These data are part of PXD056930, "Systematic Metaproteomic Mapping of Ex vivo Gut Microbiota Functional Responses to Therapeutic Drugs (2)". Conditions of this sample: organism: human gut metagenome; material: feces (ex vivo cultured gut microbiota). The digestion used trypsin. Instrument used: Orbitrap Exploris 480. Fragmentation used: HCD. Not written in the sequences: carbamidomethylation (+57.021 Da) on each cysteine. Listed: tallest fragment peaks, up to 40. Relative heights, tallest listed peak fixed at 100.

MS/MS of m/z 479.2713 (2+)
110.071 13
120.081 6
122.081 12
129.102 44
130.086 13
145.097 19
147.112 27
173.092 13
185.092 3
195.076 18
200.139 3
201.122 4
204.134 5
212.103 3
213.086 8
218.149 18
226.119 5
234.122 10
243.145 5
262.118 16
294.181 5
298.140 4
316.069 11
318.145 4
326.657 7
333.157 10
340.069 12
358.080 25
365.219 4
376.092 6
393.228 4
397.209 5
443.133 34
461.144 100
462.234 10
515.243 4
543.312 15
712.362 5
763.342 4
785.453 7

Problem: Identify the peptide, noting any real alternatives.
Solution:
1. TANKPEAVK - confident, 98%

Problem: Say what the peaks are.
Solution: 129.102 [y1-H2O]; 147.112 [y1]; 145.097 [a2]; 543.312 [y5]; 130.086 [y1-NH3]; 173.092 [b2]; 785.453 [y7]; 712.362 [b7]; 397.209 [b8-H2O^2]; 393.228 [y7^2]; 298.140 [int PEA]

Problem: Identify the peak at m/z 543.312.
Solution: The ion y5 gives the peak at m/z 543.312; it corresponds to the last 5 residues (PEAVK), charge 1+.

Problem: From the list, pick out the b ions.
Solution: b2 and b7.